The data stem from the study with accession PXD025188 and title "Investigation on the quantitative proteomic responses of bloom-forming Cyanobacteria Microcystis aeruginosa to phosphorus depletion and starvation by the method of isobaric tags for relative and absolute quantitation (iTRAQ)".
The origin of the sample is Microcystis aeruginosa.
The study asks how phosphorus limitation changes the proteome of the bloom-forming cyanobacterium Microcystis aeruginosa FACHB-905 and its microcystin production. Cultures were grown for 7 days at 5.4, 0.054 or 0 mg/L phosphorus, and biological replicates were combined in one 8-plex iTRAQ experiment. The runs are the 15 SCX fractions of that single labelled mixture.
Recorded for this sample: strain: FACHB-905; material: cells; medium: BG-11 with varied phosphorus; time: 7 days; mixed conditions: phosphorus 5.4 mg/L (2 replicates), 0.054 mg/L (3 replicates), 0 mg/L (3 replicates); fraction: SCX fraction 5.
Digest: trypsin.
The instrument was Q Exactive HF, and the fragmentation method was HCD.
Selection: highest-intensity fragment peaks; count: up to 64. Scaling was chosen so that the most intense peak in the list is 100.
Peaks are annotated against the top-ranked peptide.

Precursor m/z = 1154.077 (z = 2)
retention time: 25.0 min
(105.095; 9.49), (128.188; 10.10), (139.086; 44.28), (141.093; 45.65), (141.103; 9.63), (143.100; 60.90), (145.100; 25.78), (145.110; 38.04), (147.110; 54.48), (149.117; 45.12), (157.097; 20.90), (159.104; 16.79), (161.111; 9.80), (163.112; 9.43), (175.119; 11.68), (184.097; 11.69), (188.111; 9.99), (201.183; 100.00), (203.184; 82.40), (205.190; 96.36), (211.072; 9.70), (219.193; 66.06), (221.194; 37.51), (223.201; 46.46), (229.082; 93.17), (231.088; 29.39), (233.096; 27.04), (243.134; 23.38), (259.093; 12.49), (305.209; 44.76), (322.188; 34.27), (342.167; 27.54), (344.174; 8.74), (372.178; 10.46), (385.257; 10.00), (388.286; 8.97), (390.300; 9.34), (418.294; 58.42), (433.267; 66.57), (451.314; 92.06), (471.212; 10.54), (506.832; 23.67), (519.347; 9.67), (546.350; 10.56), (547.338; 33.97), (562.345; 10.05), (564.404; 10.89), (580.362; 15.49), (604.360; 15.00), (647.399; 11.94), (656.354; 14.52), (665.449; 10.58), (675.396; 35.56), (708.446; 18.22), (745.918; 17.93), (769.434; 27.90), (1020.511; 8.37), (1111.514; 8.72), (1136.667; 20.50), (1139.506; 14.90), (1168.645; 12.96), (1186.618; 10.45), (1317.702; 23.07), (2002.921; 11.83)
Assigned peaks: a1 at 390.30 | b1 at 418.29 | y1 at 451.31 | a2 at 519.35 | b2 at 547.34 | y2 at 564.40 | b3 at 604.36 | a4 at 647.40 | y3 at 665.45 | b4 at 675.40 | a8 at 1111.51 | b8 at 1139.51 | y8 at 1168.65
Best hit: (itraq8)-LQ(deam)GAC(cam)GSC(cam)PSSTMTLK(itraq8)
ID confidence: confident, 99%
Alternative assignments: none found
Chemical formula: C81[13C]14H163N25[15N]2O32S3; Intensity explained: 18%; Backbone bonds with an ion: 8 of 15; Protein match: NifU-like protein (MAE_15560, B0JV44); Order taken from the database: C5-C8, P9-M13